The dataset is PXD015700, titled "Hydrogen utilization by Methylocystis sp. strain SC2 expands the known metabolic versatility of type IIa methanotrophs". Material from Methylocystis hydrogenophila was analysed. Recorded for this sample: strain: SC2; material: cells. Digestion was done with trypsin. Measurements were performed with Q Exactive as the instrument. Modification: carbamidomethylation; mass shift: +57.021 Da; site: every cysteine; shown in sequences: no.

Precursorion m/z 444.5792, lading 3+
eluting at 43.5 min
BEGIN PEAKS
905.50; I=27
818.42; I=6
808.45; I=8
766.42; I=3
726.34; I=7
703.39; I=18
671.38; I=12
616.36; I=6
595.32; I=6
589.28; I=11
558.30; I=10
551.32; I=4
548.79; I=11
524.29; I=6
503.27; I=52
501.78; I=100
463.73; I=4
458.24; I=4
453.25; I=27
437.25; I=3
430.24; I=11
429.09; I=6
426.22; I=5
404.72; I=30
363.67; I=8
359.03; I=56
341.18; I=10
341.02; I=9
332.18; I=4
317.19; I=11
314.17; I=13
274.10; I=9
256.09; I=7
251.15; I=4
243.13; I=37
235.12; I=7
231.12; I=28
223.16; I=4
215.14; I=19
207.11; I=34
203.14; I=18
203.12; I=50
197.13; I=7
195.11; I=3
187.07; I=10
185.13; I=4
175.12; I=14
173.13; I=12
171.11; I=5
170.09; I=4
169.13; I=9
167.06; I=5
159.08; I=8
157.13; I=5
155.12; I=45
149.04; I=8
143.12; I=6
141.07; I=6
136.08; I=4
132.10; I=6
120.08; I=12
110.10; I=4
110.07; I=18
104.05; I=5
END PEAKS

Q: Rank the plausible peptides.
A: VMVPPHIQPGTR
P(correct): 99%

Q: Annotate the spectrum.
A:
501.78 → y9^2
203.12 → a2
207.11 → y4-17^2
404.72 → y7^2
231.12 → b2
453.25 → y8^2
905.50 → y8
110.07 → H immonium
175.12 → y1
671.38 → y6
430.24 → y4
558.30 → y5
169.13 → int(VP-28)
808.45 → y7
159.08 → int(GT)
235.12 → int(PH)
197.13 → int(VP)
524.29 → b5
141.07 → int(GT-18)
104.05 → M immonium
551.32 → y10^2
251.15 → int(HI)
223.16 → int(HI-28)
195.11 → int(PP)

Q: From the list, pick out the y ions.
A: y1, y4, y5, y6, y7, y8, y9 and y10.

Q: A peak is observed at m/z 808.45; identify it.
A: The m/z 808.45 peak is y7, meaning the last 7 residues (HIQPGTR), charge 1+.

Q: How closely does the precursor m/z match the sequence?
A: The calculated value is m/z 444.5799, and the resulting error is -1.7 ppm.